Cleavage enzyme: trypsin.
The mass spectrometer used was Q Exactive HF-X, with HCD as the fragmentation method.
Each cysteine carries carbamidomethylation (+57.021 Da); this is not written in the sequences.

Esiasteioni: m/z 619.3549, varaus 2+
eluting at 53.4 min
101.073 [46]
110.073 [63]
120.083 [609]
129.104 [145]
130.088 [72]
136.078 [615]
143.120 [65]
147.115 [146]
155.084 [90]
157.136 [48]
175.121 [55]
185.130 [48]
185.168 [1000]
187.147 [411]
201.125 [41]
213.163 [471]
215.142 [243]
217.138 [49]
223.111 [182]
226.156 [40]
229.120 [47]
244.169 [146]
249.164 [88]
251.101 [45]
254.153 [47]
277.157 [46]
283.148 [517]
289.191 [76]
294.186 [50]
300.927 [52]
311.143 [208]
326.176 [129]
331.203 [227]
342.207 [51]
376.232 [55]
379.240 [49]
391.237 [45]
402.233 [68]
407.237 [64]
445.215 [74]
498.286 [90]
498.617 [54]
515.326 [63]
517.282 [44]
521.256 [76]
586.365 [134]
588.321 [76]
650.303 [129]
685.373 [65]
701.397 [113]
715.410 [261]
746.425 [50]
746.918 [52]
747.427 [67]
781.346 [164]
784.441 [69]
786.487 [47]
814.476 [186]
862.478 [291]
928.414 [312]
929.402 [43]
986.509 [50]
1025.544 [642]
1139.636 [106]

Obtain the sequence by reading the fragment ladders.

In neutral form, the 2+ precursor at m/z 619.3549 has a mass of 1236.695 Da.

y ladder from the C-terminus, baseline water + proton = 19.018:
y1 147.115: +128.097 = K
y2 244.169: +97.054 = P
y3 331.203: +87.034 = S
y5 515.326: +184.123 = a gap, perhaps A + L/I
y6 586.365: +71.039 = A
y7 715.410: +129.045 = E
y8 862.478: +147.068 = F
y9 1025.544: +163.066 = Y
The gap from the last y ion to the whole peptide (MH+) is 212.16, which corresponds to a gap, perhaps L/I + V

b series, N-terminal end first, starting from the mass of a proton (1.007):
b2 213.163: +212.156 = a gap, perhaps L/I + V
b3 376.232: +163.069 = Y

Combined: <212.156>YFEA<184.123>SPK. These steps give only the mass of each gap.

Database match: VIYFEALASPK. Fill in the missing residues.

212.156 Da is VI, whose residues add up to 212.152.
184.123 Da is LA, whose residues add up to 184.121.
Its calculated mass is 1236.675 Da, and the precursor gives 1236.695.

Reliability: very high
Peak identities: 147.115 = y1; 244.169 = y2; 331.203 = y3; 515.326 = y5; 586.365 = y6; 715.410 = y7; 862.478 = y8; 1025.544 = y9; 213.163 = b2; 376.232 = b3; 129.104 = y1-H2O; 130.088 = y1-NH3; 226.156 = y2-H2O; 249.164 = y5-H2O^2; 185.168 = a2; 157.136 = internal AL-CO; 185.130 = internal AL; 277.157 = internal IY; 120.083 = immonium F; 136.078 = immonium Y
Another precursor seems to contribute: FYFMEMNTR/2 at m/z 619.78, with 175.121 = y1; 311.143 = b2; 521.256 = y4; 650.303 = y5; 781.346 = y6; 928.414 = y7